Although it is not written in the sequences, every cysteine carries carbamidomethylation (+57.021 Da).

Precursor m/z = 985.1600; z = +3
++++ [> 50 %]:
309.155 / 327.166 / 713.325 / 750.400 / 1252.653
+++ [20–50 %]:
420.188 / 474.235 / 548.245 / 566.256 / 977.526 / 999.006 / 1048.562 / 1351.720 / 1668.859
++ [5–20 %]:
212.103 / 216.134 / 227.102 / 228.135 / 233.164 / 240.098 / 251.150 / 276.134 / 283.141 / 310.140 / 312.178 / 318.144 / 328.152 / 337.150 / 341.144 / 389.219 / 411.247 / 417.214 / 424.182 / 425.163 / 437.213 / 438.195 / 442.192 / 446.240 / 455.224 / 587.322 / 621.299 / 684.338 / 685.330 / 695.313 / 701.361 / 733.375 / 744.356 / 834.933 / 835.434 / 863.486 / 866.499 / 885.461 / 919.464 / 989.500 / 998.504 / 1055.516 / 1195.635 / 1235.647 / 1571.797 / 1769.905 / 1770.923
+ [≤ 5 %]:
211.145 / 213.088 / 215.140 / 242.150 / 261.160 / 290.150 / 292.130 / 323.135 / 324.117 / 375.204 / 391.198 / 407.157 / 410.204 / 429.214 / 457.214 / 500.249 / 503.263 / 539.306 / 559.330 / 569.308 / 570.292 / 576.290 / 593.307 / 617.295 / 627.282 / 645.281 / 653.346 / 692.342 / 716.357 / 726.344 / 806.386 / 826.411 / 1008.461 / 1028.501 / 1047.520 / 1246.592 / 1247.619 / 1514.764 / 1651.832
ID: QQPTQFINPETPGYVGFANLPNQVHR with an M+1 precursor 0.55; alternatively QQPTQ[+0.9840]FINPETPGYVGFANLPNQVHR 0.15; alternatively QQPTQFIN[+0.9840]PETPGYVGFANLPNQVHR 0.15; alternatively none of these 0.15
Organism: Homo sapiens
Measured neutral mass: 2952.458 Da (M+1 peak)
Assigned peaks under the best match: internal LP (211.15) | internal NP (212.10) | internal PE (227.10) | internal IN (228.14) | internal FI-CO (233.16) | b2-NH3 (240.10) | internal FI (261.16) | internal QF (276.13) | internal QPT-H2O (309.16) | internal PET-H2O (310.14) | y2 (312.18) | internal PGY (318.14) | internal NPE-H2O (323.14) | internal QPT (327.17) | internal PET (328.15) | b3-NH3 (337.15) | internal NPE (341.14) | internal FIN (375.20) | internal QFI (389.22) | y3 (411.25) | internal PGYV (417.21) | b4-H2O (437.21) | b4-NH3 (438.20) | internal NPET (442.19) | internal FANL (446.24) | b4 (455.22) | internal PTQF (474.24) | internal QFIN (503.26) | y4 (539.31) | b5-NH3 (566.26) | internal PNQVH (576.29) | internal PTQFI (587.32) | internal PGYVGF (621.30) | y5 (653.35) | internal PTQFIN (701.36) | b6-NH3 (713.33) | y6-NH3 (733.38) | y6 (750.40) | b7-NH3 (826.41) | y15++ (834.93) | y15++ iso1 (835.43) | y7 (863.49) | y16++ (885.46) | y8 (977.53) | y18-H2O++ (989.50) | y18++ (998.50) | y18++ iso1 (999.01) | y9 (1048.56) | y19++ (1055.52) | y10 (1195.64) | y11 (1252.65) | y12 (1351.72) | y14 (1571.80) | y15-NH3 (1651.83) | y15 (1668.86) | y16 (1769.91) | y16 iso1 (1770.92)

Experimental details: Species sampled: Homo sapiens. Recorded for this sample: material: eutopic endometrial stromal cells; method: SILAC spike-in standard, Q Exactive LC-MS/MS. The sample was digested using trypsin. Precursors were fragmented using HCD.